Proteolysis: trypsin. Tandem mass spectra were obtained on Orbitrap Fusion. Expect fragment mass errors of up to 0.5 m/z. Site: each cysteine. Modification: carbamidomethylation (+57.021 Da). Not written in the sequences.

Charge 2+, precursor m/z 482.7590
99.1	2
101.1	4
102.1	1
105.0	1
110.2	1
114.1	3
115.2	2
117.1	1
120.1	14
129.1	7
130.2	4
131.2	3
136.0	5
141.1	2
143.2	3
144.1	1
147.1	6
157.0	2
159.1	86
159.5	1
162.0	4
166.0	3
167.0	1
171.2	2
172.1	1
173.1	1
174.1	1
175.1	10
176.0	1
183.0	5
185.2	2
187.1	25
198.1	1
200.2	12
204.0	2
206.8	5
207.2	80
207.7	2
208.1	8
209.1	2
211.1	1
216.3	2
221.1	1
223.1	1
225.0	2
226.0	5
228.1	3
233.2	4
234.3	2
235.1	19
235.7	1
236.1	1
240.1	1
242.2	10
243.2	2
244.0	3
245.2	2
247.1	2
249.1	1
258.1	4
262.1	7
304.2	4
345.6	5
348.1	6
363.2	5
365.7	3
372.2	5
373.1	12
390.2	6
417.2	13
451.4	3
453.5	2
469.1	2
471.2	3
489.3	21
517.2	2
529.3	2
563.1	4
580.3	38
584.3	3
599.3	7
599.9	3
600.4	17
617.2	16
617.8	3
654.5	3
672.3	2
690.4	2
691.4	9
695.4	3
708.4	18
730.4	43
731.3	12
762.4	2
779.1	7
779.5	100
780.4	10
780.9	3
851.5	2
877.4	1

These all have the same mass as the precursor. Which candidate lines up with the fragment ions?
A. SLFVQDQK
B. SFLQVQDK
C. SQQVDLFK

SFLQVQDK, listed as B. How many b and y ions does each candidate match? 6 for A, 11 for B and 4 for C.

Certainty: high, 99%
Marked peaks: 207.2 = a2; 730.4 = y6; 489.3 = y4; 235.1 = b2; 600.4 = y5-NH3; 617.2 = y5; 120.1 = F immonium; 731.3 = y6 isotope; 373.1 = y3-NH3; 599.3 = y5-H2O; 262.1 = y2; 129.1 = y1-H2O; 390.2 = y3; 348.1 = b3; 147.1 = y1; 372.2 = y3-H2O; 365.7 = y6 2+; 471.2 = y4-H2O